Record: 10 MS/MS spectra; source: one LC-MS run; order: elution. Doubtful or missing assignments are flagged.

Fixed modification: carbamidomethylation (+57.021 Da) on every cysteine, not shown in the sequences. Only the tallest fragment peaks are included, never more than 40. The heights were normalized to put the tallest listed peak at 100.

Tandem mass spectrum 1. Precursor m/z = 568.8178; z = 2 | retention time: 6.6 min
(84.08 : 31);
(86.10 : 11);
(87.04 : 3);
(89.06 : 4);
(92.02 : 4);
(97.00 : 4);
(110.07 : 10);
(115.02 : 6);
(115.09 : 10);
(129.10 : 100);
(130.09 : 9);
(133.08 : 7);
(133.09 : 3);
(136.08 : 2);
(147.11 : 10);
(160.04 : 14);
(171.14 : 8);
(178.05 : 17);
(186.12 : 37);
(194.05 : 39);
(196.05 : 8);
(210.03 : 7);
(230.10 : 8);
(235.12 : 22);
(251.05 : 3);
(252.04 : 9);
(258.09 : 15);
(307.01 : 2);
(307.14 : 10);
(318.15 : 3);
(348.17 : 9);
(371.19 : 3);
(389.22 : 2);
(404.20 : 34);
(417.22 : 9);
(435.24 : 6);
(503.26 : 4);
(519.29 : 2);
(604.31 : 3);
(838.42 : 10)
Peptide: IGKPHTVPCK, highly likely, 95%
Explained peaks:
84.08,imm(K-NH3)
86.10,imm(L/I)
110.07,imm(H)
129.10,y1-H2O
130.09,y1-NH3
147.11,y1
307.14,y2
371.19,y6^2
404.20,y3
435.24,int(PHTV)
503.26,y4
604.31,y5
838.42,y7

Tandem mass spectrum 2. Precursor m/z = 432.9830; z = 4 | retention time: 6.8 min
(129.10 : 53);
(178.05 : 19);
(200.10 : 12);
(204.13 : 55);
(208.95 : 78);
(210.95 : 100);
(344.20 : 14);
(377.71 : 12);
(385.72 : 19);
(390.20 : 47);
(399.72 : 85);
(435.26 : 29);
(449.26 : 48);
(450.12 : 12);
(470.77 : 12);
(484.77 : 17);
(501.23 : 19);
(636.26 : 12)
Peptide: RRQGATQVAATAQGEGK, highly likely, 90%
Explained peaks:
129.10,y1-H2O
200.10,int(AQ)
204.13,y2
390.20,y4
399.72,b7^2
449.26,b8^2
484.77,b9^2
501.23,y5-NH3

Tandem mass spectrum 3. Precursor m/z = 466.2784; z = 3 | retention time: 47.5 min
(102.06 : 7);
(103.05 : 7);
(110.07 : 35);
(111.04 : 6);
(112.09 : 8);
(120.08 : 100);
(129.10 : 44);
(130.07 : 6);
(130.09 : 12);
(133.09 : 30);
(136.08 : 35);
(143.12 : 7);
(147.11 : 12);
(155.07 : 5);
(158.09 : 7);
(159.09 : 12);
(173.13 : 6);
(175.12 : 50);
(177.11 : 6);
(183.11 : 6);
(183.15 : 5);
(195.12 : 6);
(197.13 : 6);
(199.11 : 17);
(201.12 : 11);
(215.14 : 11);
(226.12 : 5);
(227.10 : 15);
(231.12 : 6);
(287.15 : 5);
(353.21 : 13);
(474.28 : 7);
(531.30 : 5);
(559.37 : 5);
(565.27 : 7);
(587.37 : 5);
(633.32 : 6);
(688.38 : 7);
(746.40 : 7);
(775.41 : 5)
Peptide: unidentified

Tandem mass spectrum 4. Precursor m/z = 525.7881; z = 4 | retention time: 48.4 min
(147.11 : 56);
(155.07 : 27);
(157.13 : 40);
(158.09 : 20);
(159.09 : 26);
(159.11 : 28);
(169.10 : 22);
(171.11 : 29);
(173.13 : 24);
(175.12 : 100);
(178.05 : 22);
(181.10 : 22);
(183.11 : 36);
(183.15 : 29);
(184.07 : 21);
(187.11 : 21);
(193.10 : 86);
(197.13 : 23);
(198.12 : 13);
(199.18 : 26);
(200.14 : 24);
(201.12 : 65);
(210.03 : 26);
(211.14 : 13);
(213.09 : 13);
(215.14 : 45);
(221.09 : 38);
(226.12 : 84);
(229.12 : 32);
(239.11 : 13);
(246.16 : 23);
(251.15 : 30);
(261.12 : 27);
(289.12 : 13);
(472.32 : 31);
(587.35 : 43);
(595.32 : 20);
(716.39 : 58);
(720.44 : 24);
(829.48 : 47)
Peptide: THTGVVLSVEEVEAGFKGLK, highly likely, 90%
Explained peaks:
147.11,y1
159.11,y3^2
239.11,b2
595.32,b6
720.44,y7

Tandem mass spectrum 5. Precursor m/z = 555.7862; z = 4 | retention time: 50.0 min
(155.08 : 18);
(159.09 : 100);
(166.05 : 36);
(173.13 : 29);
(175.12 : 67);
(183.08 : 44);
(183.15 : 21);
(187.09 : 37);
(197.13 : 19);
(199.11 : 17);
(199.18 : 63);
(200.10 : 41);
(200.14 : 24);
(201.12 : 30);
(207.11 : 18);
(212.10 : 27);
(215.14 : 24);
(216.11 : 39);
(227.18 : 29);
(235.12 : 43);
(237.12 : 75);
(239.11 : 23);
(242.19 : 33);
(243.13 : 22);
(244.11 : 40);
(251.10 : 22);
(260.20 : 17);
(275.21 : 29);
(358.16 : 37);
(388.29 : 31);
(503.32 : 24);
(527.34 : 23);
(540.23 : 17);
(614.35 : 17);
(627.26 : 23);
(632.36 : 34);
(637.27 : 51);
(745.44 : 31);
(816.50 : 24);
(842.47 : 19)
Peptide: AQGWQGLKDYEQALEDLKK, highly likely, 90%
Explained peaks:
159.09,imm(W)
183.08,b2-NH3
200.10,b2
239.11,b3-H2O
275.21,y2
358.16,int(LED)
388.29,y3
503.32,y4
614.35,y5-H2O
632.36,y5
745.44,y6

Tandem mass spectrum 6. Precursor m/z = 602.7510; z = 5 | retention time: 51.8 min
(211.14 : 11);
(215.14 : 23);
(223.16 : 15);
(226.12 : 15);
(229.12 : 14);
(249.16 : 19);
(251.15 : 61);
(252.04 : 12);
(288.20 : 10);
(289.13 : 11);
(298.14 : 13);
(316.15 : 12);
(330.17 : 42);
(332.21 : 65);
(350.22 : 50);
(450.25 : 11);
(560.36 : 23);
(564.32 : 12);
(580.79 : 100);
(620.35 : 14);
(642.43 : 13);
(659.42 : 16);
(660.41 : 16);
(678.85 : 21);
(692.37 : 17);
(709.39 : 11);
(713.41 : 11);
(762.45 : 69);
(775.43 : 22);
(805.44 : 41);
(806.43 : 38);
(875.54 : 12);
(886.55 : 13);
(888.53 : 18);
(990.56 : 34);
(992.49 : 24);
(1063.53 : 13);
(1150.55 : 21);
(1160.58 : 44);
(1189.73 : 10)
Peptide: no reliable match

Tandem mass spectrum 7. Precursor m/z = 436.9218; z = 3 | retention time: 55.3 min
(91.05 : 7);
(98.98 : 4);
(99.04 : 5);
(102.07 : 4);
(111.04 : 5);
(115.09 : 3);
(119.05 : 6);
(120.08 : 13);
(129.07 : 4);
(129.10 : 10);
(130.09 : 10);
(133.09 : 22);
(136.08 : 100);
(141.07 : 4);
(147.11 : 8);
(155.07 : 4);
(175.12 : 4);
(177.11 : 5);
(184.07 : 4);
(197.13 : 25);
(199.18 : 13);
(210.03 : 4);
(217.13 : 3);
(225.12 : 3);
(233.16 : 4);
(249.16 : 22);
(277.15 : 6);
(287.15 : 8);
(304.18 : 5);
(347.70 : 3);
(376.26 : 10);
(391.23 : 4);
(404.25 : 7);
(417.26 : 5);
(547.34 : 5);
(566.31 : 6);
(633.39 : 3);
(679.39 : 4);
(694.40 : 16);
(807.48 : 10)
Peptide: unassigned

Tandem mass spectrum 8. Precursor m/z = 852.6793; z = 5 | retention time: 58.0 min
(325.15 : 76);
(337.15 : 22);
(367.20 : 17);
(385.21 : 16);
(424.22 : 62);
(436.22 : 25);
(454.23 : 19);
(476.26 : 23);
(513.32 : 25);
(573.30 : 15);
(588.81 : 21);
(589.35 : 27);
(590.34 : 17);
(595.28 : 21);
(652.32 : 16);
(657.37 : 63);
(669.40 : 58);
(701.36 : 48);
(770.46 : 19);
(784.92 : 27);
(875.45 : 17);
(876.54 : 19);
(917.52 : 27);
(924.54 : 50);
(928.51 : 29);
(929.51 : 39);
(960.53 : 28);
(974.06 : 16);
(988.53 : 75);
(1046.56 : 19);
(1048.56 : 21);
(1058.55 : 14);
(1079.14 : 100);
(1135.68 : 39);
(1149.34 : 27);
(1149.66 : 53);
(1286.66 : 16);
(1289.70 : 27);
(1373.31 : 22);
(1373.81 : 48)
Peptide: no confident match

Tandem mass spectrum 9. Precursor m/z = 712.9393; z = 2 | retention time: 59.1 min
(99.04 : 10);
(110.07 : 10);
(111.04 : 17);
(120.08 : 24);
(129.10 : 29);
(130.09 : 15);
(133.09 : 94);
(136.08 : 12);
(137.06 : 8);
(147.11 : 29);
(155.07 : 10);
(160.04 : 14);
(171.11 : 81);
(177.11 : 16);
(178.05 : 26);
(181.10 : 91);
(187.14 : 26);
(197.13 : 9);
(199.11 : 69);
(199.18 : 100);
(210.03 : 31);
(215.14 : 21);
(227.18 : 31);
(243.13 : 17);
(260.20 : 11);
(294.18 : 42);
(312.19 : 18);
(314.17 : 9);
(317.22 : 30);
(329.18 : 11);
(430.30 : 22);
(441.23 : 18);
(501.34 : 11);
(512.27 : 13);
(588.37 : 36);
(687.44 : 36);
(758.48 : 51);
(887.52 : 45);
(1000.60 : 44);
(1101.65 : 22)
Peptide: ILPTLEAVSALGIK, almost certain, 99%
Explained peaks:
129.10,y1-H2O
130.09,y1-NH3
147.11,y1
199.18,a2
227.18,b2
260.20,y2
294.18,int(LPT-H2O)
312.19,int(LPT)
314.17,int(LEA)
317.22,y3
329.18,int(AVSA)
430.30,y4
441.23,int(PTLE)
501.34,y5
512.27,int(PTLEA)
588.37,y6
687.44,y7
758.48,y8
887.52,y9
1000.60,y10
1101.65,y11

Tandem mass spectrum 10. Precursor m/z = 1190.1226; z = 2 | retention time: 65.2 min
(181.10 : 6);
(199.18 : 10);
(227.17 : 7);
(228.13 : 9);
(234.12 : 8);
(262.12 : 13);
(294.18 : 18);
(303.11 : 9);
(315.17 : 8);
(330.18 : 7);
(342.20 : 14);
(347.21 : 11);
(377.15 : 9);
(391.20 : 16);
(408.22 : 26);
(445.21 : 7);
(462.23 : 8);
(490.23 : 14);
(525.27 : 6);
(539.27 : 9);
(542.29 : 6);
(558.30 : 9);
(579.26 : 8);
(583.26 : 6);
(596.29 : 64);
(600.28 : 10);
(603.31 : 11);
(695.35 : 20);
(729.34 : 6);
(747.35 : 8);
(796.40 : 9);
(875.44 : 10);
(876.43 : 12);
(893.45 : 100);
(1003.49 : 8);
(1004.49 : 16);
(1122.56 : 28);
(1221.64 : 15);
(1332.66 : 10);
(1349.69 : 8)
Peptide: LLDFGGLSNLQVTQPTVGMNFK, almost certain, 99%
Explained peaks:
199.18,a2
227.17,b2
228.13,int(NL)
234.12,int(NF-CO)
262.12,int(NF)
294.18,y2
303.11,int(GMN)
315.17,int(LSN)
342.20,b3
377.15,int(DFGG)
391.20,y3-NH3
408.22,y3
539.27,y4
579.26,y5-NH3
596.29,y5
600.28,int(PTVGMN)
603.31,b6
695.35,y6
796.40,y7
875.44,y8-H2O
876.43,y8-NH3
893.45,y8
1003.49,y9-H2O
1004.49,y9-NH3
1122.56,y10
1221.64,y11
1332.66,y12-NH3
1349.69,y12

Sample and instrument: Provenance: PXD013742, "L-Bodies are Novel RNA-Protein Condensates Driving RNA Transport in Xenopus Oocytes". The sample under study is from Xenopus laevis. The study isolates L-bodies, RNA-protein condensates involved in RNA localization in Xenopus oocytes, and characterizes their proteome. Cross-linked stage II oocyte lysate was separated by size-exclusion chromatography, and void-volume fraction pools were immunoprecipitated with antibodies against an hnRNP protein or Staufen, or with control IgG, for LC-MS/MS. Conditions of this sample: material: oocyte lysate, cross-linked, size-exclusion void-volume fractions; time: stage II oocyte. Enzyme used for proteolysis: trypsin. MS used: Q Exactive.